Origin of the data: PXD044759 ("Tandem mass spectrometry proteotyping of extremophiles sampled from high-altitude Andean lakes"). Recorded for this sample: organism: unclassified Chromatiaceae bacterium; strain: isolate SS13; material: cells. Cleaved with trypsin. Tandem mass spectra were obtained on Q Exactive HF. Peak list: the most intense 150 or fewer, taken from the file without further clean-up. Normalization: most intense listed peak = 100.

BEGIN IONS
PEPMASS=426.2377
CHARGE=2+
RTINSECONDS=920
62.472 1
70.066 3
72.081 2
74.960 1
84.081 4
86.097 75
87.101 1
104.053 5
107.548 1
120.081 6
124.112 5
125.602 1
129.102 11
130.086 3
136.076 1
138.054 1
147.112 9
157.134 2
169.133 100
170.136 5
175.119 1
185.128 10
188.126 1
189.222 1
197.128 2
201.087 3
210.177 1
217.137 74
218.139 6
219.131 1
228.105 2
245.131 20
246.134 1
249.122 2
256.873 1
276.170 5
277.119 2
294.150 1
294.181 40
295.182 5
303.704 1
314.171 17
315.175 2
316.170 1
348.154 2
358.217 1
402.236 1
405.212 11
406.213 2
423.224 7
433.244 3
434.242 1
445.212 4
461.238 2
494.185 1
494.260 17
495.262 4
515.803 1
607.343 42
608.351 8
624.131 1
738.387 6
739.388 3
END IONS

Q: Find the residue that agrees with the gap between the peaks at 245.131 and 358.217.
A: They sit 113.086 apart, and that matches leucine or isoleucine (L/I) (residue mass 113.084).

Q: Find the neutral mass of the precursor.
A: That works out to 850.461 Da: (m/z − 1.00728) × 2.

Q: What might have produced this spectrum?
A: LMLAEFK (99%)

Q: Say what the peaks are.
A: 147.112 (y(1)), 294.181 (y(2)), 423.224 (y(3)), 494.260 (y(4)), 607.343 (y(5)), 738.387 (y(6)), 245.131 (b(2)), 358.217 (b(3)), 129.102 (y(1)-H2O), 130.086 (y(1)-NH3), 276.170 (y(2)-H2O), 405.212 (y(3)-H2O), 217.137 (a(2)), 157.134 (int. LA-CO), 185.128 (int. LA), 201.087 (int. AE), 249.122 (int. EF-CO), 277.119 (int. EF), 314.171 (int. LAE), 316.170 (int. MLA), 348.154 (int. AEF), 445.212 (int. MLAE), 461.238 (int. LAEF), 84.081 (imm. K-NH3), 86.097 (imm. L/I), 104.053 (imm. M), 120.081 (imm. F), 87.101 (imm. L/I isotope), 218.139 (a(2) isotope), 246.134 (b(2) isotope), 295.182 (y(2) isotope), 315.175 (int. LAE isotope), 406.213 (y(3)-H2O isotope), 495.262 (y(4) isotope), 608.351 (y(5) isotope), 739.388 (y(6) isotope)